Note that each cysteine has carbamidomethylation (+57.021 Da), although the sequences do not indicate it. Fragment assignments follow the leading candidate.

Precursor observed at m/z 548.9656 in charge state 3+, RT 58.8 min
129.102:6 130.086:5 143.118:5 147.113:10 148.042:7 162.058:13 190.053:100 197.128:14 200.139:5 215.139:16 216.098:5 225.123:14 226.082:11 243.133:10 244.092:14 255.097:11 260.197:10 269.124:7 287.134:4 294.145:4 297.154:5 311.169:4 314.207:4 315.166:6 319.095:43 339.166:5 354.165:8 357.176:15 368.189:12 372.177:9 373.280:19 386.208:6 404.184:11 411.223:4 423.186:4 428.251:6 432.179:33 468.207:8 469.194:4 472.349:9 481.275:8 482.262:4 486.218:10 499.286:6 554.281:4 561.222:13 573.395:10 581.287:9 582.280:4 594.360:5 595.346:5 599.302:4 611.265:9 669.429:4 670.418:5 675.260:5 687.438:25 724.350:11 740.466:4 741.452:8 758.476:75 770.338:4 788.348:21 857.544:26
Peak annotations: 147.113: y1 +K, 260.197: y2 +L, 373.280: y3 +L, 472.349: y4 +V, 573.395: y5 +T, 687.438: y6 +N, 758.476: y7 +A, 857.544: y8 +V, 190.053: b1 +[Acetyl]-M[Oxidation], 319.095: b2 +E, 432.179: b3 +L, 561.222: b4 +E, 675.260: b5 +N, 788.348: b6 +I, 129.102: y1-18, 130.086: y1-17, 669.429: y6-18, 670.418: y6-17, 740.466: y7-18, 741.452: y7-17, 255.097: b2-64, 611.265: b5-64, 724.350: b6-64, 770.338: b6-18, 162.058: a1, 404.184: a3, 215.139: int EL-28, 216.098: int NT, 225.123: int EL-18, 226.082: int EN-18, 243.133: int EL, 244.092: int EN, 269.124: int ANT-18, 287.134: int ANT, 297.154: int NTV-18, 314.207: int TVL, 315.166: int NTV, 339.166: int LEN-18, 354.165: int ELE-18, 357.176: int LEN, 372.177: int ELE, 428.251: int NTVL, 486.218: int ELEN
Match: [Acetyl]-M[Oxidation]ELENIVANTVLLK
Estimated confidence: 99%
Mods: acetylation on the N-terminus and oxidation on M1
Monoisotopic mass: 1643.8804 Da
Observed mass: 1643.875 Da

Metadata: Organism: Homo sapiens. The peptides result from digestion with trypsin. Tandem mass spectra were obtained by HCD.